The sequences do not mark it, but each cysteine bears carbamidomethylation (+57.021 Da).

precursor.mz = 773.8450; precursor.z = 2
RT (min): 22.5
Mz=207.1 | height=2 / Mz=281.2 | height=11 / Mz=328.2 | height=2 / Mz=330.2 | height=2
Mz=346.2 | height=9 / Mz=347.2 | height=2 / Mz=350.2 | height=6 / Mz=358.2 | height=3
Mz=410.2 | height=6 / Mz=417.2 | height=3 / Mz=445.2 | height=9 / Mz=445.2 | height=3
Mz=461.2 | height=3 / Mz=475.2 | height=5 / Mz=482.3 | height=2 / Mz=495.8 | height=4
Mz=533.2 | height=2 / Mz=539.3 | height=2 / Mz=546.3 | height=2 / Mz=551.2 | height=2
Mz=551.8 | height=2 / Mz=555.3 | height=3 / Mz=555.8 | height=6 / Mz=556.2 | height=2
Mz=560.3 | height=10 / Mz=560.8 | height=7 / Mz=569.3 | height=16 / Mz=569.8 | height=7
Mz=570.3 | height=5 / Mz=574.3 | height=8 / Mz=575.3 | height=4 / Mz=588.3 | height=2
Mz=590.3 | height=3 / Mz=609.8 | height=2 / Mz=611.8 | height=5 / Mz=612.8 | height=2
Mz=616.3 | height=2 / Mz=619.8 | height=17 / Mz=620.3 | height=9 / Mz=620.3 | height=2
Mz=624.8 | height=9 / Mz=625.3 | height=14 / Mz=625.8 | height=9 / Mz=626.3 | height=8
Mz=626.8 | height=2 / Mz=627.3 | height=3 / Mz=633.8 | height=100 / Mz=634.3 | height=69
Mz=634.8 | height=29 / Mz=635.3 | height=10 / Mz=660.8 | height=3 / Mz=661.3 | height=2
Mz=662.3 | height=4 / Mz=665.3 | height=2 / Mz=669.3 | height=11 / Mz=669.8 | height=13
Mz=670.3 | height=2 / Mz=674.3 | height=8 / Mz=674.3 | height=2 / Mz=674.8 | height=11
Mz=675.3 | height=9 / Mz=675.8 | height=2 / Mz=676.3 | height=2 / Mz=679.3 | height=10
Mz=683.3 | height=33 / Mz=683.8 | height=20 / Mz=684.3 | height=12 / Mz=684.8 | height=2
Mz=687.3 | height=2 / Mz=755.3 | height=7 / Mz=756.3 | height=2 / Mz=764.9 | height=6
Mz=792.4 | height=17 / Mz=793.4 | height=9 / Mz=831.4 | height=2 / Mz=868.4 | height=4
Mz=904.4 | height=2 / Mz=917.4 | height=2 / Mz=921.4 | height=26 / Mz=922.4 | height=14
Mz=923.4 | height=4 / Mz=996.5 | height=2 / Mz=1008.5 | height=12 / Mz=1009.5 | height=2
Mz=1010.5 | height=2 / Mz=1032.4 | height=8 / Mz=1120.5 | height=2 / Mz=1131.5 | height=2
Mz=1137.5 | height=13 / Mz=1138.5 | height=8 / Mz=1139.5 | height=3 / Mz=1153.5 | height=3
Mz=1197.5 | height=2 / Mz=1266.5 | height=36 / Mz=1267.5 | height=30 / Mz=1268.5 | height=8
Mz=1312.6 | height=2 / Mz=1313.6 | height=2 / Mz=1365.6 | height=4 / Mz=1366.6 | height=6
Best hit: SFDSNKIESEEVY [very high]
Molecular formula: C67H99N15O27
Calculated monoisotopic mass: 1545.6835 Da
Mass error: -5.2 ppm
Share of listed intensity explained: 49%
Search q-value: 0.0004
Protein's organism: Homo sapiens
Neutral mass: 1545.675 Da
Order not shown by the fragments: S1-F2
Explained peaks:
a2 207.1
y2 281.2
b3 350.2
y3 410.2
b5-H2O 533.2
y4 539.3
b5 551.2
y9(2+) 555.8
b10(2+) 569.3
y5 626.3
b11(2+) 633.8
b6-H2O 661.3
b6-NH3 662.3
b6 679.3
b12(2+) 683.3
y6 755.3
y6 M+1 756.3
precursor-H2O(2+) 764.9
b7 792.4
b7 M+1 793.4
y7 868.4
b8-NH3 904.4
b8 921.4
b8 M+1 922.4
b9 1008.5
b9 M+1 1009.5
b10-NH3 1120.5
b10 1137.5
b10 M+1 1138.5
y10 1197.5
b11 1266.5
b11 M+1 1267.5
y11 1312.6
y11 M+1 1313.6
b12 1365.6

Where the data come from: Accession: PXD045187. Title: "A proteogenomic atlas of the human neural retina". The sample is from Homo sapiens. Conditions of this sample: material: neural retina; clinical group: healthy (no visual impairment). The protease used was chymotrypsin. MS/MS acquired on timsTOF Pro 2. The fragment scans are low resolution (about ±0.5 m/z).